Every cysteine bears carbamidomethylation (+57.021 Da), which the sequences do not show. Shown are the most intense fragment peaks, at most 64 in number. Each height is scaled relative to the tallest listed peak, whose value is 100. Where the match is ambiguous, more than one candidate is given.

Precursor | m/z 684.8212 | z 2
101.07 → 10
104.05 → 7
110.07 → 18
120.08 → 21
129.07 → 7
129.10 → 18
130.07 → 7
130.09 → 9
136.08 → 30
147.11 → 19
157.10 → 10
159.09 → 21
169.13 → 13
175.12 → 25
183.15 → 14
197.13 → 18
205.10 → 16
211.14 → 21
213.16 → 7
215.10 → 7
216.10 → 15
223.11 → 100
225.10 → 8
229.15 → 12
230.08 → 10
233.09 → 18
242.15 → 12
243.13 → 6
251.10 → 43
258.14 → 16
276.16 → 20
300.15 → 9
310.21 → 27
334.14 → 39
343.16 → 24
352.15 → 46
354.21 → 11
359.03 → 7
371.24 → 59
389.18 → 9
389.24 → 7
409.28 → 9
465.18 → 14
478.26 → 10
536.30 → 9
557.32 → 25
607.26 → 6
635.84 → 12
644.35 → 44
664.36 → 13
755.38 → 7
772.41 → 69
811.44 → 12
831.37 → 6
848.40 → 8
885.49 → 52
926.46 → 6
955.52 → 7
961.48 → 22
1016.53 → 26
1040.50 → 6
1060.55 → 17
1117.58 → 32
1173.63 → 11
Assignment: [Acetyl]-ATNNDFGAFIEK, probability 90%
Mods: acetylation on the N-terminus
Calculated monoisotopic mass: 1367.6357 Da
Precursor error: -5.8 ppm
Matched intensity: 13%
Cleavages seen: 9 of 11
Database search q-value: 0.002
Species: Arabidopsis thaliana
Order not shown by the fragments: A1-T2, G7-A8
Peaks accounted for:
120.08	immonium F
129.10	y(1)-H2O
130.09	y(1)-NH3
147.11	y(1)
215.10	b(2)
258.14	y(2)-H2O
276.16	y(2)
389.24	y(3)
536.30	y(4)
664.36	y(6)
811.44	y(7)
926.46	y(8)
1040.50	y(9)
Another precursor seems to contribute: SYTMLQSWPVR (2+, m/z 684.34): y(1) 175.12, b(2) 251.10, b(3) 352.15, y(3) 371.24, y(4) 557.32, y(5) 644.35, y(6) 772.41, y(7) 885.49, y(8) 1016.53, y(9) 1117.58

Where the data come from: Organism of origin: Arabidopsis thaliana. Experimental condition: material: anthers; time: flower stage 12-15; genotype: QQS overexpression (35S:QQS-Flag); extract: anti-FLAG immunoprecipitation. The digesting enzyme was trypsin. Instrument: LTQ (fragmentation by HCD).